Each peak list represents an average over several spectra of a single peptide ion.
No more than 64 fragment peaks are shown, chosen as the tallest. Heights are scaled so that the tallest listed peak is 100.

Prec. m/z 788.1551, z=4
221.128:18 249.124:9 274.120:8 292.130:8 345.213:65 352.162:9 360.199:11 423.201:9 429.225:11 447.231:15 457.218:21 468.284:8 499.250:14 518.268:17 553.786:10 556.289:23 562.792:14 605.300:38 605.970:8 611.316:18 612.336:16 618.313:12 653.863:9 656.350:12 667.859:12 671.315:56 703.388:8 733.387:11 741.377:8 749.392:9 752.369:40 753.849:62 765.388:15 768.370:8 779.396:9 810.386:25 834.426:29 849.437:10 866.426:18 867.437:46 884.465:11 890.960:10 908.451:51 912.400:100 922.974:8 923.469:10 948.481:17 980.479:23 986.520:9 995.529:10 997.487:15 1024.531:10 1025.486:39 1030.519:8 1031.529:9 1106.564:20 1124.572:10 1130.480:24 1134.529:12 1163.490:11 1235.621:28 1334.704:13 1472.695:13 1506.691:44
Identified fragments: 345.21 = y3 +PTK, 703.39 = y7, 834.43 = y8 +M, 997.49 = y9 +Y, 499.25 = y9++, 1134.53 = y10 +H, 1506.69 = y13 +PTC[Propionamide], 753.85 = y13++, 810.39 = y14++ +I, 908.45 = y16++ +PV, 605.97 = y16+++, 249.12 = b2 +TF, 457.22 = b4 +AH, 556.29 = b5 +V, 671.32 = b6 +D, 768.37 = b7 +P, 867.44 = b8 +V, 995.53 = b9 +K, 1124.57 = b10 +E, 562.79 = b10++, 611.32 = b11++ +P, 1334.70 = b12 +I, 667.86 = b12++, 849.44 = b8-H2O, 1106.56 = b10-H2O, 553.79 = b10-H2O++, 221.13 = a2, 429.23 = a4, 352.16 = internal-HVD, 423.20 = internal-AHVD, 468.28 = internal-KEPI
Likeliest peptide: TFAHVDPVKEPIPVIPTC[Propionamide]HYMMGGIPTK
Confidence: 0.99
Not ruled out: none
Calculated monoisotopic mass: 3148.5912 Da
Backbone bonds with an ion: 17 of 27
Source protein: Succinate dehydrogenase flavoprotein subunit (sdhA, P0AC41)
Residues: 336-363
Organism: Escherichia coli
Stretches of unproven order: T1-F2, A3-H4, P13-V14, P16-C18, M22-I25, P26-K28

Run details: The sample derives from Escherichia coli. Method used for fragmentation: HCD.